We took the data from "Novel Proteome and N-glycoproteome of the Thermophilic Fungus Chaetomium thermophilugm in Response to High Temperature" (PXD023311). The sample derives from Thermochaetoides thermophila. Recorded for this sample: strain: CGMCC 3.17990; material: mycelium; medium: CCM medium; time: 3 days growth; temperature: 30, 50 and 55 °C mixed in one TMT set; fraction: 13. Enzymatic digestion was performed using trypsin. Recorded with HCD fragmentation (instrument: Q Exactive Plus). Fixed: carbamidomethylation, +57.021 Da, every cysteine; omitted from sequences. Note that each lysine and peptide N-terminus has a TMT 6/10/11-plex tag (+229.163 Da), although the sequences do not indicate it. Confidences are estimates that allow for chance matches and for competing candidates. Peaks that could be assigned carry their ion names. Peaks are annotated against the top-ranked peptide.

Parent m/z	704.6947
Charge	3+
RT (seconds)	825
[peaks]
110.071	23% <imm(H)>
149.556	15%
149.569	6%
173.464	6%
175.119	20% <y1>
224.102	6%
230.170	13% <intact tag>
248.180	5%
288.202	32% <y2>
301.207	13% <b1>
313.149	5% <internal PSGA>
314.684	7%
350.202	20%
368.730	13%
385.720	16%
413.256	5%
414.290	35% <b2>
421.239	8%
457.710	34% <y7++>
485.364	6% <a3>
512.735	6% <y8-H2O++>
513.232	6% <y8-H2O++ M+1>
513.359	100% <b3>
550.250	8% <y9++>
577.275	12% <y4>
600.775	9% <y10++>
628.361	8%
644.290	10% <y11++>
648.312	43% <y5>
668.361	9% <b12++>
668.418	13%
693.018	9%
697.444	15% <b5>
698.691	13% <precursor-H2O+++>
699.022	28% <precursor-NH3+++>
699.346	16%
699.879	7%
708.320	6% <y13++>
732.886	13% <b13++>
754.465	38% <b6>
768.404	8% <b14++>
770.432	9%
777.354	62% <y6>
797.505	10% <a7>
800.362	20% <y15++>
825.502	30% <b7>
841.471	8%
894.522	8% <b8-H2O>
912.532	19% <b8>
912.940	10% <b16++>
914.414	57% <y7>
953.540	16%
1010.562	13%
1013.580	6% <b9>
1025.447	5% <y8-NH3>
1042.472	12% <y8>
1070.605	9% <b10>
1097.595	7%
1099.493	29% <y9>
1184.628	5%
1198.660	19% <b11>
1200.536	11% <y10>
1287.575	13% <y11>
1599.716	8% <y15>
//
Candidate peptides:
1. AIVPSGASTGQHEACELR (almost certain)
Modifications: only the fixed ones
Calculated mass: 2111.0632 Da
Mass error: -0.5 ppm
Share of listed intensity explained: 79%
Bonds covered: 15 of 17
Source protein: Enolase (CTHT_0067300, G0SGR6)
Residues: 33-50
Taxon: Chaetomium thermophilum
Observed mass: 2111.062 Da